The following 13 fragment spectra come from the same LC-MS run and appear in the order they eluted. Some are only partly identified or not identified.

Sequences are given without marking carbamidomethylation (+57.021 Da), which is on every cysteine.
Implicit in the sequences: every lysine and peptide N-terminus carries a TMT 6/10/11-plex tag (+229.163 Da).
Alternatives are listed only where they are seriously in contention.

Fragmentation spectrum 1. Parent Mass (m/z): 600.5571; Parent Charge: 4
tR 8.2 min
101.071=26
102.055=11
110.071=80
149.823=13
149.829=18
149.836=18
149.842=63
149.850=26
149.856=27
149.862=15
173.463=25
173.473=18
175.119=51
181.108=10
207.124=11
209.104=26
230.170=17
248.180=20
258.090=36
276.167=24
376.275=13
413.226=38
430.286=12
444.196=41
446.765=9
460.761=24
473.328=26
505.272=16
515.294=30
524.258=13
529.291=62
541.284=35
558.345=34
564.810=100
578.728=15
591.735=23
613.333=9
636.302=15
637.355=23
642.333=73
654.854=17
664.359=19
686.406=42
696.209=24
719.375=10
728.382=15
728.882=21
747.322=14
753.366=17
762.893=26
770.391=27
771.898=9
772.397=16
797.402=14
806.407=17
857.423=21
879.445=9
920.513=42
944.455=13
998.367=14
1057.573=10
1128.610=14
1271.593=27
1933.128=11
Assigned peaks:
mz,ion
175.119,y1+
276.167,y2+
413.226,y3+
541.284,y4+
642.333,y5+
770.391,y6+
857.423,y7+
944.455,y8+
1271.593,y11+
636.302,y11++
430.286,b2+
558.345,b3+
686.406,b4+
920.513,b6+
460.761,b6++
1057.573,b7+
529.291,b7++
1128.610,b8+
564.810,b8++
613.333,b9++
728.382,b11++
771.898,b12++
879.445,b14++
524.258,y4-NH3+
753.366,y6-NH3+
654.854,b10-H2O++
719.375,b11-H2O++
762.893,b12-H2O++
806.407,b13-H2O++
181.108,HA-CO internal
209.104,HA internal
101.071,immonium Q
102.055,immonium E
110.071,immonium H
230.170,whole tag
728.882,b11++ M+1
772.397,b12++ M+1
Candidate: SLQQPHHAPTESSQTQHTR (secure)

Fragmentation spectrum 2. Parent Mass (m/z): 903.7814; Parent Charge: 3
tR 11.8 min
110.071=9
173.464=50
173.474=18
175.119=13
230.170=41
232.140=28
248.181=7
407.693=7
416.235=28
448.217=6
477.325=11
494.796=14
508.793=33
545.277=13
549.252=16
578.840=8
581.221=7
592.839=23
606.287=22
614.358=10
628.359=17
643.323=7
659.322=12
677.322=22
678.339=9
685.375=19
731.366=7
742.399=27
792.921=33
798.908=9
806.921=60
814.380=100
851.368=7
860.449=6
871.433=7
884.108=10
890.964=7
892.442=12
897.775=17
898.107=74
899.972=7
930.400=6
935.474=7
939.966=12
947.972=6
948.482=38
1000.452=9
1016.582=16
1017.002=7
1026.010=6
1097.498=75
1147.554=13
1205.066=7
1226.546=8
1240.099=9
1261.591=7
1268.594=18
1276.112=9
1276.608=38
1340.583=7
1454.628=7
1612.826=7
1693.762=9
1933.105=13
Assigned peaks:
mz,ion
175.119,y1+
232.140,y2+
448.217,y4+
606.287,y6+
677.322,y7+
814.380,y8+
407.693,y8++
1000.452,y10+
1097.498,y11+
549.252,y11++
1226.546,y12+
1340.583,y13+
1454.628,y14+
1693.762,y17+
1026.010,y18++
1147.554,y20++
1205.066,y21++
416.235,b2+
545.277,b3+
659.322,b4+
1016.582,b5+
508.793,b5++
592.839,b7++
628.359,b8++
685.375,b9++
742.399,b10++
1612.826,b11+
806.921,b11++
890.964,b13++
948.482,b14++
1017.002,b15++
939.966,b14-NH3++
897.775,precursor-H2O+++
898.107,precursor-NH3+++
110.071,immonium H
230.170,whole tag
Candidate: ADENKPAANNEPADHASASEGR (secure)

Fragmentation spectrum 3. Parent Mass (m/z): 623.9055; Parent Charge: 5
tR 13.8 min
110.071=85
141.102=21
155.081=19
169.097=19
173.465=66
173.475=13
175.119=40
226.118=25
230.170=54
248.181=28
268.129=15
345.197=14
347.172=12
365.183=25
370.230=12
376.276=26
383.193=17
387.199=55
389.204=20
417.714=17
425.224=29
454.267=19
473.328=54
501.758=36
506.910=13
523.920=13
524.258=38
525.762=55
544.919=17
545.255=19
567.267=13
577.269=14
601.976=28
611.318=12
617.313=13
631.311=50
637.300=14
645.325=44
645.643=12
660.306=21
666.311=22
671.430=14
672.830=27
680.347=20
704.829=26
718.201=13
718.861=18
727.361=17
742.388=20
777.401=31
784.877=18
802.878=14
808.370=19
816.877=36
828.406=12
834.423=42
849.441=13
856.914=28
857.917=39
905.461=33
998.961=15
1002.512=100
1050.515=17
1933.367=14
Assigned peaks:
mz,ion
175.119,y1+
387.199,y3+
524.258,y4+
680.347,y6+
777.401,y7+
389.204,y7++
834.423,y8+
417.714,y8++
905.461,y9+
1002.512,y10+
501.758,y10++
742.388,y15++
849.441,b5+
425.224,b5++
1050.515,b7+
525.762,b7++
631.311,b9++
704.829,b10++
816.877,b12++
544.919,b12+++
577.269,b13+++
998.961,b16-H2O++
141.102,PA-CO internal
155.081,GP internal
169.097,PA internal
226.118,PAG internal
383.193,SPPT internal
110.071,immonium H
230.170,whole tag
545.255,b12+++ M+1
Candidate: RGQYDSNPNM(+15.99)HSPPTSVPAGPGVHPDR (secure)

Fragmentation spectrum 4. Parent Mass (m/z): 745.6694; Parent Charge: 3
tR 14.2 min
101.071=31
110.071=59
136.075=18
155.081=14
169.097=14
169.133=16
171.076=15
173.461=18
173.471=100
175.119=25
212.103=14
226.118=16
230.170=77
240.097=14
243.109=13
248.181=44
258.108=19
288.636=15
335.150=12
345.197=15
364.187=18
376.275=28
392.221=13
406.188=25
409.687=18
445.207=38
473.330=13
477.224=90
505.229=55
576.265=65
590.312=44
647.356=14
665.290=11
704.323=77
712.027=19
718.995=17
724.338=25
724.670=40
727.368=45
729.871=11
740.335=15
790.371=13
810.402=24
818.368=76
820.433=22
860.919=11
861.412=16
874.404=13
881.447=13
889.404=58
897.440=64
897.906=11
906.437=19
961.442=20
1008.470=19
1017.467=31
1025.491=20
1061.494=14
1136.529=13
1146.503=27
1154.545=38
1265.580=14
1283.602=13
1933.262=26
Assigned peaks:
mz,ion
175.119,y1+
335.150,y2+
406.188,y3+
477.224,y4+
590.312,y5+
727.368,y6+
364.187,y6++
874.404,y7+
961.442,y8+
345.197,b1+
505.229,b2+
576.265,b3+
704.323,b4+
818.368,b5+
889.404,b6+
1017.467,b7+
1146.503,b8+
810.402,y7-CH4SO+
897.440,y8-CH4SO+
1025.491,y9-CH4SO+
1154.545,y10-CH4SO+
665.290,y11-NH3++
790.371,a5+
861.412,a6+
724.338,precursor-CH4SO+++
240.097,QE-H2O internal
243.109,QN internal
258.108,QE internal
101.071,immonium Q
110.071,immonium H
230.170,whole tag
724.670,precursor-CH4SO+++ M+1
Candidate: DCAQNAQEQSM(+15.99)HIAACR (secure)

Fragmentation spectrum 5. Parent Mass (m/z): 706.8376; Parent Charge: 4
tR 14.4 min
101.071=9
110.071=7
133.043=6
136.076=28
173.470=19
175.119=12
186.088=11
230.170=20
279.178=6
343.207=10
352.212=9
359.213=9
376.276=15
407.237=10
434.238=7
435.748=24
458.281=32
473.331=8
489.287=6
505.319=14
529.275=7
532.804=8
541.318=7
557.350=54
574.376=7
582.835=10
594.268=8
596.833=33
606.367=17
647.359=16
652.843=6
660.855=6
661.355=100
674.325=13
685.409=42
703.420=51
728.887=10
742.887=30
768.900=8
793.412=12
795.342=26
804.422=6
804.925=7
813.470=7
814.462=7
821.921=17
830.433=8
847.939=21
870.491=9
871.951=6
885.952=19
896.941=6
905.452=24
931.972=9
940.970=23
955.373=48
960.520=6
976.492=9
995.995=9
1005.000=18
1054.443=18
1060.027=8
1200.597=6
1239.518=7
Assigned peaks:
mz,ion
175.119,y1+
434.238,y4+
594.268,y5+
795.342,y7+
955.373,y8+
1054.443,y9+
1239.518,y11+
489.287,b5++
532.804,b6++
596.833,b7++
661.355,b8++
742.887,b9++
793.412,b10++
821.921,b11++
885.952,b12++
652.843,b8-NH3++
101.071,immonium Q
133.043,immonium C(cam)
136.076,immonium Y
230.170,whole tag
Candidate: KESSSSQEYTGQVCSNCGTTR (secure)

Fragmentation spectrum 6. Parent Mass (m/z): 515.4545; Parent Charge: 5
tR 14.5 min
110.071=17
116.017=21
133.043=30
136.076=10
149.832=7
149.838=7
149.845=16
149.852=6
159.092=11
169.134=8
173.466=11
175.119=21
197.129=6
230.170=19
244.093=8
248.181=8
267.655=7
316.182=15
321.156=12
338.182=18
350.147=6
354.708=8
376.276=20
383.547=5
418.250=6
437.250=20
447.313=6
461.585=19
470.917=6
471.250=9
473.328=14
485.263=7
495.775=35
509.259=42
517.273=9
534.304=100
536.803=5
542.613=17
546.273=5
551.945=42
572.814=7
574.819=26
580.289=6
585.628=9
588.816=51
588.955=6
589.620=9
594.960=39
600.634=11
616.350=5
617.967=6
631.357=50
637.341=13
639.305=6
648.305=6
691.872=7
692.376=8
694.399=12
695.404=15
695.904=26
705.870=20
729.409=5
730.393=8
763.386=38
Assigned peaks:
mz,ion
175.119,y1+
338.182,y2+
437.250,y3+
534.304,y4+
267.655,y4++
631.357,y5+
316.182,y5++
354.708,b4++
495.775,b7++
588.816,b8++
637.341,b9++
705.870,b10++
470.917,b10+++
763.386,b11++
509.259,b11+++
551.945,b12+++
594.960,b13+++
648.305,b14+++
321.156,y2-NH3+
517.273,y4-NH3+
169.134,PV-CO internal
197.129,PV internal
244.093,DQ internal
350.147,PHD internal
110.071,immonium H
133.043,immonium C(cam)
136.076,immonium Y
159.092,immonium W
230.170,whole tag
471.250,b10+++ M+1
Candidate: HGQRPANWPHDQECPPVYR (secure)

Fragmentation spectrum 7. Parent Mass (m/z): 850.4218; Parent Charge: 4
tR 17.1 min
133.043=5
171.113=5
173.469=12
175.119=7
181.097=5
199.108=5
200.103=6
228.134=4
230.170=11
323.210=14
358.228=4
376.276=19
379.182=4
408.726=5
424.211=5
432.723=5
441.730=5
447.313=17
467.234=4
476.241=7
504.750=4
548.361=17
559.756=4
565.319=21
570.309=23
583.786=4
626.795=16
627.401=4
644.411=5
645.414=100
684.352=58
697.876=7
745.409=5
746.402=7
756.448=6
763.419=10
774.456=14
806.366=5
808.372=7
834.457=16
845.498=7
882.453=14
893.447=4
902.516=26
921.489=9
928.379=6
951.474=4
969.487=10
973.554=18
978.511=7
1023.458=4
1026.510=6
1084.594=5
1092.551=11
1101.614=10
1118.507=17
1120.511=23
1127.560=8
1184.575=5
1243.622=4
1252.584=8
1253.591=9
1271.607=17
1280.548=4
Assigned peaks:
mz,ion
376.276,y1+
447.313,y2+
548.361,y3+
645.414,y4+
323.210,y4++
774.456,y5+
845.498,y6+
902.516,y7+
973.554,y8+
1101.614,y9+
358.228,b2+
570.309,b4+
684.352,b5+
882.453,b7+
969.487,b8+
1026.510,b9+
1127.560,b10+
1184.575,b11+
1271.607,b12+
627.401,y4-H2O+
756.448,y5-H2O+
1084.594,y9-NH3+
951.474,b8-H2O+
1253.591,b12-H2O+
171.113,PT-CO internal
181.097,PT-H2O internal
199.108,PT internal
200.103,QA internal
228.134,QV internal
230.170,whole tag
Candidate: AGPDNPTSGTGSPSNSGNNEQVQAGAEPTAK (secure)

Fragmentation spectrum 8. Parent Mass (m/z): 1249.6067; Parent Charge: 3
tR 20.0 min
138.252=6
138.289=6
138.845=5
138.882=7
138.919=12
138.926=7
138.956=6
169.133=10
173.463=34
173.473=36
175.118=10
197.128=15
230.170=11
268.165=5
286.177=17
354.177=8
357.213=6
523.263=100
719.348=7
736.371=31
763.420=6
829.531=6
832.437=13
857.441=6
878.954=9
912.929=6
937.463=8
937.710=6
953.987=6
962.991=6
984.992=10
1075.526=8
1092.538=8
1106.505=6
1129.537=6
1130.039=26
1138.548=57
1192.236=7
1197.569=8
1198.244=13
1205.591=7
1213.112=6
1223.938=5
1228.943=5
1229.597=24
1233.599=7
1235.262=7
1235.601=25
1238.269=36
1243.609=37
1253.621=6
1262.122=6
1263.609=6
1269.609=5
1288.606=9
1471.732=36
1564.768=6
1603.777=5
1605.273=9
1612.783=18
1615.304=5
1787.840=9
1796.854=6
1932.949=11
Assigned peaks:
mz,ion
175.118,y1+
523.263,y5+
1138.548,y23++
719.348,b7+
832.437,b8+
1471.732,b14+
736.371,b14++
1262.122,b25++
1612.783,b32++
1129.537,y23-H2O++
1130.039,y23-NH3++
953.987,b18-NH3++
1253.621,b25-NH3++
1603.777,b32-H2O++
1243.609,precursor-H2O+++
268.165,GLP internal
230.170,whole tag
Candidate: SGGSGSGLPSRPSDQRPAPGPGGYAPAPTGYDGYAGR (uncertain)

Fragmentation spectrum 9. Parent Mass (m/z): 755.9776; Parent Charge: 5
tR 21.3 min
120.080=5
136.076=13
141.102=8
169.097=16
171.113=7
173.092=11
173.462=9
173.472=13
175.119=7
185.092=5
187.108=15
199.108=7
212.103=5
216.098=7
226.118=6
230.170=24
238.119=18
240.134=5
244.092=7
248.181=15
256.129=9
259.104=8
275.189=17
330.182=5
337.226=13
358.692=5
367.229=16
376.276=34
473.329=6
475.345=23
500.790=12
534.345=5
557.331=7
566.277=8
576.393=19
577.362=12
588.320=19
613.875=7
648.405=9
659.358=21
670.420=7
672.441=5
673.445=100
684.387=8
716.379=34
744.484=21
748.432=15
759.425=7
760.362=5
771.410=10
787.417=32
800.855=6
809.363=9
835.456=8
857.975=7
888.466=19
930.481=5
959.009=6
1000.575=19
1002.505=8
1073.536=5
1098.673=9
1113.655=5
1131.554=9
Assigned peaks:
mz,ion
376.276,y1+
475.345,y2+
576.393,y3+
673.445,y4+
337.226,y4++
744.484,y5+
1098.673,y9+
588.320,b4+
659.358,b5+
716.379,b6+
787.417,b7+
888.466,b8+
1002.505,b9+
1131.554,b10+
759.425,a7+
141.102,PA-CO internal
169.097,PA internal
171.113,VA internal
173.092,TA internal
187.108,SV internal
199.108,TP internal
216.098,TN internal
238.119,PAS-H2O internal
244.092,NE internal
256.129,PAS internal
259.104,NSG internal
230.170,whole tag
Candidate: EGTAAGATNEQDNEASVTANNSGSATPASVAPTVK (probable)

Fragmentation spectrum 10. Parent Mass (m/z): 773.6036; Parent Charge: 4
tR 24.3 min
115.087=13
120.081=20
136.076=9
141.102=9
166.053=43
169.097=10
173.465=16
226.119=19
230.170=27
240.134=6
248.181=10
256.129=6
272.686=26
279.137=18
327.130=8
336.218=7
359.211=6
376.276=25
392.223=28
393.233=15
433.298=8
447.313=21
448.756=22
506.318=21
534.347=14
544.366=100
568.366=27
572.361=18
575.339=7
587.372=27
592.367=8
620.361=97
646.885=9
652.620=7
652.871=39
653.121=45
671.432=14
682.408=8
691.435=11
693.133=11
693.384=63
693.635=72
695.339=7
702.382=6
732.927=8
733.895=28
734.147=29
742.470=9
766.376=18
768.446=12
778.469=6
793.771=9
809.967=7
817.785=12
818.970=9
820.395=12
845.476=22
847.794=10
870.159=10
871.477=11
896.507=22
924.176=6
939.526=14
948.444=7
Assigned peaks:
mz,ion
166.053,y1+
279.137,y2+
393.233,b1+
506.318,b2+
620.361,b3+
845.476,b5+
592.367,a3+
136.076,immonium Y
230.170,whole tag
Candidate: YLNPQQNDNAM(+15.99)DTDPHAGLTQDQIM(+15.99) (probable)

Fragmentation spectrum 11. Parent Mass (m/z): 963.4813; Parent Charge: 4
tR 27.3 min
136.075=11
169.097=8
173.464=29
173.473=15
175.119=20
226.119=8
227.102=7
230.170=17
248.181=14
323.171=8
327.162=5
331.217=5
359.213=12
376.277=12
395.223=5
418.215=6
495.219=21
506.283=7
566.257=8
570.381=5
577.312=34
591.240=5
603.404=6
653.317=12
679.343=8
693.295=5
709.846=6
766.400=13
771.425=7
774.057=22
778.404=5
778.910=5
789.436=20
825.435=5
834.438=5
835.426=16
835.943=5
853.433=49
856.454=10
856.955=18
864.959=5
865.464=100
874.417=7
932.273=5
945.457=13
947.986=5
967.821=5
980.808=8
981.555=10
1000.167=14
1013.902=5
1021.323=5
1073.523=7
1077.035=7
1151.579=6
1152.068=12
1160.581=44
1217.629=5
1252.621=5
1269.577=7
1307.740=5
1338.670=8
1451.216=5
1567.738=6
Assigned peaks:
mz,ion
175.119,y1+
865.464,y13++
577.312,y13+++
1160.581,y19++
774.057,y19+++
835.426,y21+++
1338.670,y23++
1451.216,y25++
967.821,y25+++
1000.167,y26+++
359.213,b1+
506.283,b2+
653.317,b3+
766.400,b4+
853.433,b5+
856.454,y13-H2O++
856.955,y13-NH3++
1151.579,y19-H2O++
1152.068,y19-NH3++
789.436,b5-CH4SO+
331.217,a1+
825.435,a5+
169.097,PA internal
226.119,PQ internal
323.171,PPQ internal
495.219,PPQGD internal
566.257,PPQGDA internal
591.240,PAGSYD internal
136.075,immonium Y
230.170,whole tag
Candidate: EFM(+15.99)LSPPQGDALPAGSYDPGRDTYQAPPKDR (probable)

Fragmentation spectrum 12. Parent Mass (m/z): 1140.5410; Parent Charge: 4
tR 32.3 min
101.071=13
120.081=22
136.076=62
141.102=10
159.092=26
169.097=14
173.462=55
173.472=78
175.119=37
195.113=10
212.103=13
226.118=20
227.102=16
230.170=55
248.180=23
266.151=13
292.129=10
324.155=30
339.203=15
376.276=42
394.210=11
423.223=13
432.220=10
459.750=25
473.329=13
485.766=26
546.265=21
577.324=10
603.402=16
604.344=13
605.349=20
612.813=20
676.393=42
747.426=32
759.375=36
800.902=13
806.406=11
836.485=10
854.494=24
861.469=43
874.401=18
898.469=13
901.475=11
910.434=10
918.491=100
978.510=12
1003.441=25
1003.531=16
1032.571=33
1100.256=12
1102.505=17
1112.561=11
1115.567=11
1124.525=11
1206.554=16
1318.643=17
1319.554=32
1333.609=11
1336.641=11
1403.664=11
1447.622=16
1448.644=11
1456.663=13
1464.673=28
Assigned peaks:
mz,ion
175.119,y1+
432.220,y3+
546.265,y4+
759.375,y6+
874.401,y7+
1003.441,y8+
1102.505,y9+
1319.554,y11+
1447.622,y12+
1464.673,y26++
577.324,b3+
676.393,b4+
747.426,b5+
861.469,b6+
918.491,b7+
854.494,b7-CH4SO+
266.151,PPA internal
324.155,PPE internal
339.203,PQI internal
394.210,QPPA internal
423.223,PPEV internal
604.344,PPAPQI internal
101.071,immonium Q
136.076,immonium Y
159.092,immonium W
230.170,whole tag
Candidate: M(+15.99)SIVANGPPEVYQPPAPQIGGLGDWEYQGCVEDNVNQER (probable)

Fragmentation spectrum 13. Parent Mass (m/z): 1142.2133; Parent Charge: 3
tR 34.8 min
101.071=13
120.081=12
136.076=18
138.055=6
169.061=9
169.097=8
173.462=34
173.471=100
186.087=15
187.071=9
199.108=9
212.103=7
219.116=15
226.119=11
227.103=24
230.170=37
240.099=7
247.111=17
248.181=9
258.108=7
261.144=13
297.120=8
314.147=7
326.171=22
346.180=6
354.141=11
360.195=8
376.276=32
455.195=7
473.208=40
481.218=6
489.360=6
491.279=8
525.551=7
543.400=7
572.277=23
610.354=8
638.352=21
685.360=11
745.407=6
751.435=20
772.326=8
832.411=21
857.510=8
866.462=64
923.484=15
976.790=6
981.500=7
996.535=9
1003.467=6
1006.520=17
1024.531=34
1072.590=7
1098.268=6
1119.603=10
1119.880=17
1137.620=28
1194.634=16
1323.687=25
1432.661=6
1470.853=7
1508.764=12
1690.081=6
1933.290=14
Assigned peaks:
mz,ion
261.144,y2+
832.411,y7+
491.279,b3+
638.352,b4+
751.435,b5+
866.462,b6+
923.484,b7+
1024.531,b8+
1137.620,b9+
1194.634,b10+
1323.687,b11+
1508.764,b13+
1006.520,b8-H2O+
1119.603,b9-H2O+
610.354,a4+
996.535,a8+
314.147,GQQ internal
326.171,PEV internal
346.180,VM(+15.99)V internal
360.195,M(+15.99)VI internal
473.208,PEVM(+15.99) internal
572.277,PEVM(+15.99)V internal
685.360,PEVM(+15.99)VI internal
101.071,immonium Q
120.081,immonium F
230.170,whole tag
Candidate: GFGFLDGTLGEGQQESGQGQGQGQPEVM(+15.99)VIE (probable)

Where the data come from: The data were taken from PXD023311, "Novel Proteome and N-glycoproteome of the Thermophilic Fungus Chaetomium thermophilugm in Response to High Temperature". The sample material stems from Thermochaetoides thermophila. Mycelium ground in liquid nitrogen, phenol extraction, trypsin digestion, TMT-10plex labelling, high-pH reversed-phase fractionation; HILIC glycopeptide enrichment with PNGase F deglycosylation; nanoLC-MS/MS data-dependent acquisition on Orbitrap. The sample: strain: CGMCC 3.17990; material: mycelium; medium: CCM medium; time: 3 days growth; temperature: 30, 50 and 55 °C mixed in one TMT set; fraction: 2. The proteins underwent trypsin digestion. Fragmentation: HCD; instrument: Q Exactive Plus.